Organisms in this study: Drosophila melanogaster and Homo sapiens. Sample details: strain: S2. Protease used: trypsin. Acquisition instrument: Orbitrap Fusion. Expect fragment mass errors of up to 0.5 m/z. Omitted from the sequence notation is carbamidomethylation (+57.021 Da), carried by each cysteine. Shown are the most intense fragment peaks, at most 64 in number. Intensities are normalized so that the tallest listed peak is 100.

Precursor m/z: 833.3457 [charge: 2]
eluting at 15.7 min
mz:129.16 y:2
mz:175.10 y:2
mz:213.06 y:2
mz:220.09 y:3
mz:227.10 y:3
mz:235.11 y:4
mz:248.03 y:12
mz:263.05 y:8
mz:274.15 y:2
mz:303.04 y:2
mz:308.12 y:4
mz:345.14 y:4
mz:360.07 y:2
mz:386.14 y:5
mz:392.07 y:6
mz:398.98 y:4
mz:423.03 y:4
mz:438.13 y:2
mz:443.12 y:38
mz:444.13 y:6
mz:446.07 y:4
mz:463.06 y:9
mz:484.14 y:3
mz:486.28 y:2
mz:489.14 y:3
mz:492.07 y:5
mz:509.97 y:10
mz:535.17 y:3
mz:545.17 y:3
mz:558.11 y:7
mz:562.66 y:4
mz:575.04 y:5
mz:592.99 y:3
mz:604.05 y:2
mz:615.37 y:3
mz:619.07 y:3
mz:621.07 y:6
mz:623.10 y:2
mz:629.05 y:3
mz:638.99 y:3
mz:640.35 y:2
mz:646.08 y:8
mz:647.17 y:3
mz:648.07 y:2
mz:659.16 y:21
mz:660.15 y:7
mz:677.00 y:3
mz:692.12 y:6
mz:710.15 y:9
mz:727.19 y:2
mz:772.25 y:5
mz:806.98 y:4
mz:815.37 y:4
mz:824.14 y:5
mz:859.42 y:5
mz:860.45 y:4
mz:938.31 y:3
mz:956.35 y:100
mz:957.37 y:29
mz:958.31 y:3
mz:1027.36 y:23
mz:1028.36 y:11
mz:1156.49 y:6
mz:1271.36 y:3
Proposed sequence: SCM(ox)DEAPSITDGPGGR - 99%
Theoretical neutral mass: 1664.6770 Da
Precursor mass error: -0.1 ppm
Intensity explained: 68%
Cleavages seen: 11 of 15
Precursor neutral mass: 1664.677 Da
Peaks accounted for:
mz:129.16 y:2 ion:unknown
mz:175.10 y:2 ion:y1
mz:213.06 y:2 ion:unknown
mz:220.09 y:3 ion:a2
mz:227.10 y:3 ion:unknown
mz:235.11 y:4 ion:unknown
mz:248.03 y:12 ion:b2
mz:263.05 y:8 ion:unknown
mz:274.15 y:2 ion:unknown
mz:303.04 y:2 ion:unknown
mz:308.12 y:4 ion:unknown
mz:345.14 y:4 ion:unknown
mz:360.07 y:2 ion:unknown
mz:386.14 y:5 ion:y4
mz:392.07 y:6 ion:unknown
mz:398.98 y:4 ion:unknown
mz:423.03 y:4 ion:unknown
mz:438.13 y:2 ion:unknown
mz:443.12 y:38 ion:y5
mz:444.13 y:6 ion:y5 isotope
mz:446.07 y:4 ion:unknown
mz:463.06 y:9 ion:unknown
mz:484.14 y:3 ion:unknown
mz:486.28 y:2 ion:unknown
mz:489.14 y:3 ion:unknown
mz:492.07 y:5 ion:b4-H2O
mz:509.97 y:10 ion:b4
mz:535.17 y:3 ion:unknown
mz:545.17 y:3 ion:unknown
mz:558.11 y:7 ion:y6
mz:562.66 y:4 ion:unknown
mz:575.04 y:5 ion:unknown
mz:592.99 y:3 ion:unknown
mz:604.05 y:2 ion:unknown
mz:615.37 y:3 ion:unknown
mz:619.07 y:3 ion:unknown
mz:621.07 y:6 ion:b5-H2O
mz:623.10 y:2 ion:unknown
mz:629.05 y:3 ion:unknown
mz:638.99 y:3 ion:b5
mz:640.35 y:2 ion:unknown
mz:646.08 y:8 ion:unknown
mz:647.17 y:3 ion:unknown
mz:648.07 y:2 ion:unknown
mz:659.16 y:21 ion:y7
mz:660.15 y:7 ion:y7 isotope
mz:677.00 y:3 ion:unknown
mz:692.12 y:6 ion:b6-H2O
mz:710.15 y:9 ion:b6
mz:727.19 y:2 ion:unknown
mz:772.25 y:5 ion:y8
mz:806.98 y:4 ion:unknown
mz:815.37 y:4 ion:unknown
mz:824.14 y:5 ion:unknown
mz:859.42 y:5 ion:y9
mz:860.45 y:4 ion:unknown
mz:938.31 y:3 ion:y10-H2O
mz:956.35 y:100 ion:y10
mz:957.37 y:29 ion:y10 isotope
mz:958.31 y:3 ion:unknown
mz:1027.36 y:23 ion:y11
mz:1028.36 y:11 ion:y11 isotope
mz:1156.49 y:6 ion:y12
mz:1271.36 y:3 ion:unknown